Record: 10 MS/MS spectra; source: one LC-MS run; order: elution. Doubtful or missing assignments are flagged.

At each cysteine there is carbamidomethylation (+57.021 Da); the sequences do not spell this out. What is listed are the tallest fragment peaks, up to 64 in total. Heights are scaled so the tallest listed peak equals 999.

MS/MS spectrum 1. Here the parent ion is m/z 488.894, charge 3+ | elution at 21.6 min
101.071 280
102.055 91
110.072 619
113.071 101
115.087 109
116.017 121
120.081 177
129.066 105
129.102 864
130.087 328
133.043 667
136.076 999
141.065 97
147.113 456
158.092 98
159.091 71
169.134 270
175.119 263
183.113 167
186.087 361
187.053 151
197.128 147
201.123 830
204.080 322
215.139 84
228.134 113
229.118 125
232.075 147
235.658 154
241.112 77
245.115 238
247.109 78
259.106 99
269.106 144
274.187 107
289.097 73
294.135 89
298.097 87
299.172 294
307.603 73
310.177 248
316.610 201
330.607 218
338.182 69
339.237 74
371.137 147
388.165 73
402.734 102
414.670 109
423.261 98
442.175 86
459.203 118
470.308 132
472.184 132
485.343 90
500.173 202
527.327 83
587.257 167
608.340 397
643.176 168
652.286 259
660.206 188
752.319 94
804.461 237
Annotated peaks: 147.113: y1 +K | 310.177: y2 +Y | 423.261: y3 +L | 608.340: y5 +GQ | 804.461: y7 +PV | 402.734: y7²⁺ | 232.075: b2 +CA | 500.173: b4 +MH | 660.206: b5 +C | 330.607: b5²⁺ | 129.102: y1-H2O | 130.087: y1-NH3 | 133.043: a1 | 204.080: a2 | 299.172: GQL internal | 101.071: imm. Q | 110.072: imm. H | 136.076: imm. Y
Ranking:
1. CAMHCPVGQLYK via the M+1 peak (0.99)
Mods: only the fixed ones
Bonds covered: 7 of 11
From protein: von Willebrand factor (vwf, A0ABM3CDC4)

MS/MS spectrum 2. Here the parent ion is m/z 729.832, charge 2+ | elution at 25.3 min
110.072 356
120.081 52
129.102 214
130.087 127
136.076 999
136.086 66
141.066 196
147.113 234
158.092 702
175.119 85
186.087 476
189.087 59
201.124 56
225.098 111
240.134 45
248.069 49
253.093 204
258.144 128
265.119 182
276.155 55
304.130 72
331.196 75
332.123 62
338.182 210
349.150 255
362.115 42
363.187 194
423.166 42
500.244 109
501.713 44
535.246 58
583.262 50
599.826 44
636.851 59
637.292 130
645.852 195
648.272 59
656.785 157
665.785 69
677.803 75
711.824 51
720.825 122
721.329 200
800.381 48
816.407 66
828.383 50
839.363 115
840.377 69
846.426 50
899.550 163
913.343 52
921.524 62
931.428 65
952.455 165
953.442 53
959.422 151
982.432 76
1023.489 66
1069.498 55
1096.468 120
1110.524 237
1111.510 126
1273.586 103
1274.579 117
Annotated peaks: no ion series assigned
Ranking: unidentified

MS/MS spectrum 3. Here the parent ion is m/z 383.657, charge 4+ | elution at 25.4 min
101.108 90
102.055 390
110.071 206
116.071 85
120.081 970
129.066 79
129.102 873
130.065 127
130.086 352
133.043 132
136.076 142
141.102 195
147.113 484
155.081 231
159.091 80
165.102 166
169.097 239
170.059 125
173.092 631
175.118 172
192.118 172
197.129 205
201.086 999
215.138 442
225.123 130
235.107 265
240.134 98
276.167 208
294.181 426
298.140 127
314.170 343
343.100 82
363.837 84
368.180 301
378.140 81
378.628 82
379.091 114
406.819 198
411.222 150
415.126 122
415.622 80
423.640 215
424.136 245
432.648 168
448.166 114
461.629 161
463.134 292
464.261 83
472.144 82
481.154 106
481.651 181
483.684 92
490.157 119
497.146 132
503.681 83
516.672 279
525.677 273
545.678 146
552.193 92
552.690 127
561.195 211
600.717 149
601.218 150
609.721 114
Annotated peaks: 147.113: y1 +K | 294.181: y2 +F | 432.648: y6²⁺ | 490.157: y7²⁺ +D | 525.677: y8²⁺ +A | 561.195: y9²⁺ +A | 609.721: y10²⁺ +P | 201.086: b2 +AE | 314.170: b3 +L | 411.222: b4 +P | 129.102: y1-H2O | 130.086: y1-NH3 | 276.167: y2-H2O | 423.640: y6-H2O²⁺ | 424.136: y6-NH3²⁺ | 481.154: y7-H2O²⁺ | 481.651: y7-NH3²⁺ | 516.672: y8-H2O²⁺ | 552.193: y9-H2O²⁺ | 600.717: y10-H2O²⁺ | 173.092: a2 | 141.102: PA-CO internal | 169.097: PA internal | 240.134: PAA internal | 101.108: imm. K | 102.055: imm. E | 120.081: imm. F | 133.043: imm. C(cam) | 552.690: y9-H2O²⁺ 13C | 601.218: y10-H2O²⁺ 13C
Ranking:
1. AELPAADQCEDFK and a calcium ion in place of two protons (+37.947 Da), position not fixed by the fragments (0.90)

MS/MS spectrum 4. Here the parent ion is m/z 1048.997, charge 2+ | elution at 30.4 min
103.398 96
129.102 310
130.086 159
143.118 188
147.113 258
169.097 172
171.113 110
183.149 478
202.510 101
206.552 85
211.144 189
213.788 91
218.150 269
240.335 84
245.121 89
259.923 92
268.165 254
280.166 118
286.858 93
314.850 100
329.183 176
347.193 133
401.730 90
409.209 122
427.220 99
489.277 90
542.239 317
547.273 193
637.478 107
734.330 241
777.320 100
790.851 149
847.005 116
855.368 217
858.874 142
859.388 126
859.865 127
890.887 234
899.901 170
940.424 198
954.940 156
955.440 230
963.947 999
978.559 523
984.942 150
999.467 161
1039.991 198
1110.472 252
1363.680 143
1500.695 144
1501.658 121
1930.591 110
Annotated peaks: 147.113: y1 +K | 218.150: y2 +A | 347.193: y3 +E | 547.273: y5 +AE | 1363.680: y13 | 858.874: y16²⁺ +SED[Cation:Na] | 963.947: y18²⁺ +PL | 999.467: y19²⁺ +A | 171.113: b2 +VA | 268.165: b3 +P | 734.330: b7 | 940.424: b18²⁺ | 129.102: y1-H2O | 130.086: y1-NH3 | 329.183: y3-H2O | 954.940: y18-H2O²⁺ | 955.440: y18-NH3²⁺ | 143.118: a2 | 1039.991: precursor-H2O²⁺ | 169.097: AP internal | 183.149: PL-CO internal | 211.144: PL internal | 427.220: PLSE internal
Ranking:
1. VAPLSEDFKGQMGPAAEEAK + a sodium ion in place of a proton (+21.982 Da) (site open) (0.90)

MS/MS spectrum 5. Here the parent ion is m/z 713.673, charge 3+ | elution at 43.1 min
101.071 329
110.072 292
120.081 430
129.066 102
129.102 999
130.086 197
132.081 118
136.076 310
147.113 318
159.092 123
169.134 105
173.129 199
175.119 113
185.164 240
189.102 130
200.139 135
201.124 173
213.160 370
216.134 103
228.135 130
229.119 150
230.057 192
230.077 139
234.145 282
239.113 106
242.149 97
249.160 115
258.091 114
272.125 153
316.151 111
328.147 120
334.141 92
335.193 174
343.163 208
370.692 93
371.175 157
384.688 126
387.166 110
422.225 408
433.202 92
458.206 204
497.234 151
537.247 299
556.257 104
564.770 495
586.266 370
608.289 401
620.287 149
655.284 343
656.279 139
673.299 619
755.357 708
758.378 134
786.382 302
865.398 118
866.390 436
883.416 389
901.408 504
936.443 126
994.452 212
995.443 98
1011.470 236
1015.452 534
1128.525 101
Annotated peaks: 147.113: y1 +K | 234.145: y2 +S | 335.193: y3 +T | 422.225: y4 +S | 537.247: y5 +D | 608.289: y6 +A | 755.357: y7 +F | 883.416: y8 +Q | 1011.470: y9 +Q | 458.206: b4 | 586.266: b5 +Q | 673.299: b6 +S | 786.382: b7 +L | 901.408: b8 +D | 1015.452: b9 +N | 129.102: y1-H2O | 130.086: y1-NH3 | 216.134: y2-H2O | 865.398: y8-H2O | 866.390: y8-NH3 | 433.202: y8-H2O²⁺ | 994.452: y9-NH3 | 497.234: y9-H2O²⁺ | 258.091: b2-H2O | 371.175: b3-H2O | 655.284: b6-H2O | 173.129: SL-CO internal | 200.139: NL-CO internal | 201.124: SL internal | 228.135: NL internal | 229.119: LD internal | 230.077: DN internal | 242.149: QL internal | 316.151: SLD internal | 334.141: FAD internal | 343.163: LDN internal | 101.071: imm. Q | 120.081: imm. F
Ranking:
1. M[Oxidation]QLS[Dehydrated]QSLDNLQQFADSTSK (0.35)
2. M[Oxidation]QLSQS[Dehydrated]LDNLQQFADSTSK (0.20)
These differ only in where the modification sits.

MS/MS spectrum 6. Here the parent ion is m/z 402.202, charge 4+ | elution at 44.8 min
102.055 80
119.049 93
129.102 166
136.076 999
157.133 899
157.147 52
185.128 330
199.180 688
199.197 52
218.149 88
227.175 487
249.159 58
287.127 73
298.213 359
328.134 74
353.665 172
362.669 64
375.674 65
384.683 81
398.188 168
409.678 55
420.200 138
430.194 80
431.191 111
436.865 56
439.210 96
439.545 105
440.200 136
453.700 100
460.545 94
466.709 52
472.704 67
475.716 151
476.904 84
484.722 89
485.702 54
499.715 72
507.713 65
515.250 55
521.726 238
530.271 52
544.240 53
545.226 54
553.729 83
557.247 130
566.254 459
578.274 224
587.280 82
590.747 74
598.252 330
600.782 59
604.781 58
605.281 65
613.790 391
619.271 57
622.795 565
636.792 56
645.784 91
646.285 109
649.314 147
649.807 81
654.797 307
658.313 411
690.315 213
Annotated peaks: no ion series assigned
Ranking: no confident match

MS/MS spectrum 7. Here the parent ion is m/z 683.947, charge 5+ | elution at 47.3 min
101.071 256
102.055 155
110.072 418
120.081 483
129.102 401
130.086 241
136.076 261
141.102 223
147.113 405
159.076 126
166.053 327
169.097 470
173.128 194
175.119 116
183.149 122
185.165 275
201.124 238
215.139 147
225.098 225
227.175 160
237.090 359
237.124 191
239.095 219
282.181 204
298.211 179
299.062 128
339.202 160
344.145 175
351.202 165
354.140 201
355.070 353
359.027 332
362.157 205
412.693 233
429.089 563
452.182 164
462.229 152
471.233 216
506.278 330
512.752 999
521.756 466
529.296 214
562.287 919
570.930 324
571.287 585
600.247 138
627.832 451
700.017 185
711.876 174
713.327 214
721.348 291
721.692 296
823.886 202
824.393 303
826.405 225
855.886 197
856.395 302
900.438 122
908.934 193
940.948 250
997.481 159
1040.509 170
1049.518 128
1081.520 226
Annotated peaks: 147.113: y1 +K | 529.296: y5 | 855.886: y15²⁺ | 940.948: y17²⁺ +GL | 997.481: y18²⁺ +L | 1081.520: y20²⁺ +PA | 225.098: b2 +SH | 362.157: b3 +H | 471.233: b9²⁺ | 521.756: b10²⁺ +T | 571.287: b11²⁺ +V | 627.832: b12²⁺ +L | 711.876: b14²⁺ +PA | 129.102: y1-H2O | 130.086: y1-NH3 | 823.886: y15-CH4SO²⁺ | 344.145: b3-H2O | 412.693: b8-H2O²⁺ | 462.229: b9-H2O²⁺ | 512.752: b10-H2O²⁺ | 562.287: b11-H2O²⁺ | 141.102: PA-CO internal | 159.076: GT internal | 169.097: PA internal | 173.128: TV-CO internal | 201.124: TV internal | 215.139: TL internal | 282.181: LPA internal | 339.202: PALG internal | 101.071: imm. Q | 102.055: imm. E | 110.072: imm. H | 120.081: imm. F | 824.393: y15-CH4SO²⁺ 13C | 856.395: y15²⁺ 13C
Ranking:
1. SHHPPQGTVTVLPALGLPM[Oxidation]TLPSFPEQPVGEK and a calcium ion in place of two protons (+37.947 Da), position not fixed by the fragments (0.30)

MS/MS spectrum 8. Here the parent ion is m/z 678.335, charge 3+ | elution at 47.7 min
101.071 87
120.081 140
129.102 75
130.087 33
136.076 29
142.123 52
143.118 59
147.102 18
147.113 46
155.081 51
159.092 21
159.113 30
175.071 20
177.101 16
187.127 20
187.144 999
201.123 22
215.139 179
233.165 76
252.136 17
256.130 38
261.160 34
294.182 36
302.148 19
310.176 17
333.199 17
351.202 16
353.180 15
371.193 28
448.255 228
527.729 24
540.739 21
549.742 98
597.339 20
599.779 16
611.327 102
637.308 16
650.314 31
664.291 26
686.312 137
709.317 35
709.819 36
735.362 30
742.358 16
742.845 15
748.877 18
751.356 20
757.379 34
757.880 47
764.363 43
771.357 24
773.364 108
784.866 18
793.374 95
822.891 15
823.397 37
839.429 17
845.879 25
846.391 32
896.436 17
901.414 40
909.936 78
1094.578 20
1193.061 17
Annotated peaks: 147.113: y1 +K | 294.182: y2 +F | 351.202: y3 +G | 448.255: y4 +P | 773.364: y15²⁺ | 909.936: y18²⁺ +SSV | 215.139: b2 +TI | 129.102: y1-H2O | 130.087: y1-NH3 | 764.363: y15-H2O²⁺ | 901.414: y18-NH3²⁺ | 371.193: b4-H2O | 187.144: a2 | 155.081: PG internal | 175.071: SS internal | 201.123: IS internal | 302.148: PGF internal | 120.081: imm. F
Ranking:
1. TISSVPAGSSLTLAFDPGFK with a calcium ion in place of two protons (+37.947 Da); the site is not settled (0.40)

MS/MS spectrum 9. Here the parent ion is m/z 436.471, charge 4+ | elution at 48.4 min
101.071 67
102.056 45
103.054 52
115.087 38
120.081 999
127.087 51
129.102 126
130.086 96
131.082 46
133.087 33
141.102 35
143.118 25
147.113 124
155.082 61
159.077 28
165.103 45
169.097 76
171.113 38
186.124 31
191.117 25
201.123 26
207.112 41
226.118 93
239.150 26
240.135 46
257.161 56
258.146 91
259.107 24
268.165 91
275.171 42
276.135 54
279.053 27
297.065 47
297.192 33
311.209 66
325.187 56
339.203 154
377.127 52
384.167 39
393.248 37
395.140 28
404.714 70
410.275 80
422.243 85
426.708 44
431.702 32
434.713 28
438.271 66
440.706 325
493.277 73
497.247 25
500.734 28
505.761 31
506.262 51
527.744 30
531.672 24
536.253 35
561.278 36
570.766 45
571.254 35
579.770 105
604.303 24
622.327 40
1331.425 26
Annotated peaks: 147.113: y1 +K | 275.171: y2 +Q | 422.243: y3 +F | 493.277: y4 +A | 622.327: y5 +E | 500.734: y8²⁺ +D[Cation:Na]IQ | 536.253: y9²⁺ +A | 579.770: y10²⁺ +S | 171.113: b2 +LG | 268.165: b3 +P | 339.203: b4 +A | 438.271: b5 +V | 129.102: y1-H2O | 130.086: y1-NH3 | 257.161: y2-H2O | 258.146: y2-NH3 | 604.303: y5-H2O | 527.744: y9-NH3²⁺ | 570.766: y10-H2O²⁺ | 571.254: y10-NH3²⁺ | 143.118: a2 | 311.209: a4 | 410.275: a5 | 127.087: GP-CO internal | 131.082: SA-CO internal | 141.102: PA-CO internal | 155.082: GP internal | 159.077: SA internal | 169.097: PA internal | 226.118: GPA internal | 276.135: FQ internal | 325.187: GPAV internal | 101.071: imm. Q | 102.056: imm. E | 120.081: imm. F
Ranking:
1. LGPAVFSADIQEAFQK with a sodium ion in place of a proton (+21.982 Da); the site is not settled (0.90)

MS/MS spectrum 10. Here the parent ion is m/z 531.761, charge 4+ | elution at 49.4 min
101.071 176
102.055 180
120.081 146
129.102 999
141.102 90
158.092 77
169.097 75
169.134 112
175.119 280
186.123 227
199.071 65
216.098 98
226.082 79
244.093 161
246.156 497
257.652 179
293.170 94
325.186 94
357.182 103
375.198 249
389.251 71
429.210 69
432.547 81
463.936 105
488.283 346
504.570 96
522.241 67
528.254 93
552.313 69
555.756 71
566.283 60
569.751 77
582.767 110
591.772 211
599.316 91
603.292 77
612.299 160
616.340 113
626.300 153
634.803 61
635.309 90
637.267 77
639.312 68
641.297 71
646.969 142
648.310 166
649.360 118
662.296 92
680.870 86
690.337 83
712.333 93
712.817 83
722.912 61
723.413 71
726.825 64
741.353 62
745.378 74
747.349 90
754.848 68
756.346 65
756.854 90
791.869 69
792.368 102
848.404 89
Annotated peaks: no ion series assigned
Ranking: no peptide assigned

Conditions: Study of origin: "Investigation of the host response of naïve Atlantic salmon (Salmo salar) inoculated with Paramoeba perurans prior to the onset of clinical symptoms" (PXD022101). The sample is from Salmo salar. Naive Atlantic salmon were challenged with the amoeba Paramoeba perurans, the cause of amoebic gill disease, and gill and serum were sampled from unchallenged controls and at 2, 3, 4, 7, 9, 11 and 14 days post-inoculation (four fish per timepoint). Label-free proteomics compared each timepoint with naive controls to characterise the early host immune response. This deposit holds serum runs only. Sample conditions: material: blood serum. The proteins were cleaved with trypsin. Recorded with HCD fragmentation (instrument: Q Exactive).